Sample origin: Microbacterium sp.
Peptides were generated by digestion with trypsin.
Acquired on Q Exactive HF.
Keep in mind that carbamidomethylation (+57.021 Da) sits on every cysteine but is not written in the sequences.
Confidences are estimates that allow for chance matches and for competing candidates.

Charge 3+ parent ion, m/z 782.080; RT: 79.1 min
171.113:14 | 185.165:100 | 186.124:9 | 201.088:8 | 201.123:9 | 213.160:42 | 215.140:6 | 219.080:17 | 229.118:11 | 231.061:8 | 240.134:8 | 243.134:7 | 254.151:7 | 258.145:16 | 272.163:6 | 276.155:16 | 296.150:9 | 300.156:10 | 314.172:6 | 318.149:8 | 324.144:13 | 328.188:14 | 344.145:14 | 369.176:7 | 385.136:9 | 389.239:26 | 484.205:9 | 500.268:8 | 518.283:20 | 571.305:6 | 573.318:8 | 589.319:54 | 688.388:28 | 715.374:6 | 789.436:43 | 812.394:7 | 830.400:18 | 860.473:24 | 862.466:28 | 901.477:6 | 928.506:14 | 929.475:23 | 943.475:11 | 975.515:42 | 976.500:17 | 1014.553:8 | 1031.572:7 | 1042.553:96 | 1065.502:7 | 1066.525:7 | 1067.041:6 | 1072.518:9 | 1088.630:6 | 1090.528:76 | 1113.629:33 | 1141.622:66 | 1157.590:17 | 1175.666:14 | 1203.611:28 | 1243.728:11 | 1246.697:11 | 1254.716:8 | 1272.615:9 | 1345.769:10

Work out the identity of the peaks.
171.113 internal-VA
185.165 a2
201.088 internal-AE
201.123 internal-TV
213.160 b2
215.140 internal-TL
229.118 internal-LD
231.061 internal-DD
243.134 internal-EL
254.151 internal-ATV-H2O
258.145 y2-H2O
272.163 internal-ATV
276.155 y2
300.156 internal-VAE
314.172 internal-AEL
328.188 b3
344.145 internal-LDD
389.239 y3
500.268 y4-H2O
518.283 y4
589.319 y5
688.388 y6
789.436 y7
860.473 y8
928.506 b8
1014.553 a9
1042.553 b9
1072.518 y10-H2O
1090.528 y10
1113.629 a10
1141.622 b10
1203.611 y11
1254.716 b11

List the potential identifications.
VLDTLRETNVLDDATVAELEK
Match probability: 95%
Runners-up: VLETLRDTNVLDDATVAELEK - 5%
Further peaks fit a co-eluting peptide: AM[Oxidation]VASLLGETVSTLR (2+), giving b2 219.080, b3 318.149, y8 862.466, y10 1088.630, y11 1175.666, y12 1246.697, y13 1345.769